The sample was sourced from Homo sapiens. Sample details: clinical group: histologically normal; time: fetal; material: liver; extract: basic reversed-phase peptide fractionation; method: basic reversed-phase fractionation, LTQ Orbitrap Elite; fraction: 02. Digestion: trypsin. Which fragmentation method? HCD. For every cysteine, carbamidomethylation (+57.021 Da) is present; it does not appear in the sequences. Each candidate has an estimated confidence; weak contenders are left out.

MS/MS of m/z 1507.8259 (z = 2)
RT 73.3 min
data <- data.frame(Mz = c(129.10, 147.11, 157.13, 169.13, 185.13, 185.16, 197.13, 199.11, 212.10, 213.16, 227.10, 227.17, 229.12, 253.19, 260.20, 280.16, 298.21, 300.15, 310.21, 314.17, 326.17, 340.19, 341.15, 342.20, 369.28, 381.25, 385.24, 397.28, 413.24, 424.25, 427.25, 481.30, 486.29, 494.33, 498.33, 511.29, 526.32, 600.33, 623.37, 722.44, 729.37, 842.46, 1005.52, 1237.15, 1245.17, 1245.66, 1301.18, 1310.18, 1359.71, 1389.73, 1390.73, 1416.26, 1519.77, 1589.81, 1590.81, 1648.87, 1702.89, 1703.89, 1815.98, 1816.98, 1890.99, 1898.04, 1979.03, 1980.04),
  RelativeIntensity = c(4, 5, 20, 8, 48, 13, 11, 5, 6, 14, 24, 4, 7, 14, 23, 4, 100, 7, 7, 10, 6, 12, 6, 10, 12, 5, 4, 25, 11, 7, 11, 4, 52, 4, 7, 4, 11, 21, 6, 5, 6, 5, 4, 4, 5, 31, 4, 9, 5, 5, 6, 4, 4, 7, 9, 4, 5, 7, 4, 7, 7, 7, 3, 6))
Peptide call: ALLVEPVINSYLLAERDLYLENPEIK (99%)
Elemental formula: C139H224N32O42
Precursor mass error: -0.1 ppm
Intensity explained: 82%
Cleavages seen: 18 of 25
Species: Homo sapiens
Explained peaks:
mz,ion
129.10,y1-H2O+
147.11,y1+
157.13,a2+
169.13,int. PV-CO
185.13,b2+
185.16,int. LV-CO
197.13,int. PV
199.11,int. EP-CO
212.10,int. NP
213.16,int. LV
227.10,int. EP
227.17,int. LL
229.12,int. VE
260.20,y2+
298.21,b3+
310.21,int. PVI
314.17,int. LAE
326.17,int. VEP
340.19,int. PEI
341.15,int. ENP
342.20,int. LVE
369.28,a4+
397.28,b4+
424.25,int. PVIN
427.25,int. LLAE
486.29,y4+
498.33,a5+
511.29,int. PVINS
526.32,b5+
600.33,y5+
623.37,b6+
722.44,b7+
729.37,y6+
842.46,y7+
1005.52,y8+
1245.17,y21++
1301.18,y22-NH3++
1389.73,y11+
1390.73,y11+ M+1
1589.81,y13+
1590.81,y13+ M+1
1702.89,y14+
1703.89,y14+ M+1
1815.98,y15+
1816.98,y15+ M+1
1979.03,y16+
1980.04,y16+ M+1